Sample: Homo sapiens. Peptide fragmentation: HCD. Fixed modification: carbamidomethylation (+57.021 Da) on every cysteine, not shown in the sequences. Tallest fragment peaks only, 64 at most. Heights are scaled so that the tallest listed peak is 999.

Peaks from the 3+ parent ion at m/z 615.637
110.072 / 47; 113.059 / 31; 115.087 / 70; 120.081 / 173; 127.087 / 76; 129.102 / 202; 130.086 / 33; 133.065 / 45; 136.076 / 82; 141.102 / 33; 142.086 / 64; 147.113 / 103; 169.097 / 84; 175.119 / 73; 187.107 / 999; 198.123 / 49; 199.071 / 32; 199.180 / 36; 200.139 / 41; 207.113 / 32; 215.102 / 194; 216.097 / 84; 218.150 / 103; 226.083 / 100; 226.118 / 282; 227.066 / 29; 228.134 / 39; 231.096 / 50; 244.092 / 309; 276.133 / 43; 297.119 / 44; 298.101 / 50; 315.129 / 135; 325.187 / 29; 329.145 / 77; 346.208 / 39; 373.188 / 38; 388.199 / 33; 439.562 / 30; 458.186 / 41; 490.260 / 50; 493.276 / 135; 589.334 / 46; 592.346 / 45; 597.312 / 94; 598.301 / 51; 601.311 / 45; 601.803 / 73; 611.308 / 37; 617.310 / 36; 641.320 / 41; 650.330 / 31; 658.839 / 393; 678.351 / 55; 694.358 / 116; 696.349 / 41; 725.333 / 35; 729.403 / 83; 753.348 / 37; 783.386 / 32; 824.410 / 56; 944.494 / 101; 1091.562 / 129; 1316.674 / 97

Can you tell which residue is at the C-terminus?
Lysine, K.

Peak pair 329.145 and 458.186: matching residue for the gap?
Taking the difference yields 129.041, in agreement with glutamate (E), residue mass 129.043.

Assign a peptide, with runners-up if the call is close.
DVNEAPQFSQHVFQAK
Confidence in the match: 99%

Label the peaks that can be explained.
147.113 -> y1 | 218.150 -> y2 | 346.208 -> y3 | 493.276 -> y4 | 592.346 -> y5 | 729.403 -> y6 | 944.494 -> y8 | 1091.562 -> y9 | 1316.674 -> y11 | 658.839 -> y11++ | 694.358 -> y12++ | 215.102 -> b2 | 329.145 -> b3 | 458.186 -> b4 | 129.102 -> y1-H2O | 130.086 -> y1-NH3 | 200.139 -> y2-H2O | 601.311 -> y10-H2O++ | 601.803 -> y10-NH3++ | 650.330 -> y11-NH3++ | 187.107 -> a2 | 141.102 -> internal AP-CO | 169.097 -> internal AP | 198.123 -> internal PQ-CO | 216.097 -> internal SQ | 226.083 -> internal NE-H2O | 226.118 -> internal PQ | 244.092 -> internal NE | 276.133 -> internal QF | 297.119 -> internal NEA-H2O | 315.129 -> internal NEA | 373.188 -> internal PQF | 725.333 -> internal PQFSQH | 110.072 -> immonium H | 120.081 -> immonium F

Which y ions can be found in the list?
y1, y2, y3, y4, y5, y6, y8, y9, y11 and y12.

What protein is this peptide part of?
Cadherin-17 (CDH17, Q12864), residues 559 to 574.

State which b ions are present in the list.
b2, b3 and b4.